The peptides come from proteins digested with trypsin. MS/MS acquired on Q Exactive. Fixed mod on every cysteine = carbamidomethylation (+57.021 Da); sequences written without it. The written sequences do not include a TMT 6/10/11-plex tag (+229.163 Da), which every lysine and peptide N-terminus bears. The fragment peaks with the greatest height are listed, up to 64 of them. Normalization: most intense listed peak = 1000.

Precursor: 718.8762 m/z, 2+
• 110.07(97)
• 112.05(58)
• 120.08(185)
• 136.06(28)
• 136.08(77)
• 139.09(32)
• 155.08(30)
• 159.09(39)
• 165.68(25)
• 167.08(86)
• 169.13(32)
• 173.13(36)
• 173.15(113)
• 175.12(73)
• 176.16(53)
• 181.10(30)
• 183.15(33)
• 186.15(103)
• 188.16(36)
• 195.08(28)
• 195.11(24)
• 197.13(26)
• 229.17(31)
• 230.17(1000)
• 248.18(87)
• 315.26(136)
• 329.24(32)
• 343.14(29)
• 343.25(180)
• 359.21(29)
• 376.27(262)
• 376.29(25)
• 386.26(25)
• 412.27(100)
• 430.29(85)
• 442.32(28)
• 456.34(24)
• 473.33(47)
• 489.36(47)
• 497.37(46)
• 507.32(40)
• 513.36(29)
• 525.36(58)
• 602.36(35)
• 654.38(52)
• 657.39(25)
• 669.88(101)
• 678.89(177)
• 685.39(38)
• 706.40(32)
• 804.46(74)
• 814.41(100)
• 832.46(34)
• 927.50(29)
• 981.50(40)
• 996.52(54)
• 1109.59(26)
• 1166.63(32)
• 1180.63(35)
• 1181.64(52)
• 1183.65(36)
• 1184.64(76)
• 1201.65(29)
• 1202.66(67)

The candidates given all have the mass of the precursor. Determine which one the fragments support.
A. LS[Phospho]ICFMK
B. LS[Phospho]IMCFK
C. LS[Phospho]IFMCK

A = LS[Phospho]ICFMK. The b and y ion matches total 6 for A, 4 for B and 4 for C.

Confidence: 99%
Explained peaks: 376.27 y1, 507.32 y2, 654.38 y3, 814.41 y4, 927.50 y5, 343.25 b1, 996.52 y6-H3PO4, 412.27 b2-H3PO4, 525.36 b3-H3PO4, 685.39 b4-H3PO4, 832.46 b5-H3PO4, 315.26 a1, 669.88 parent-H3PO4++, 120.08 imm F, 230.17 tag ion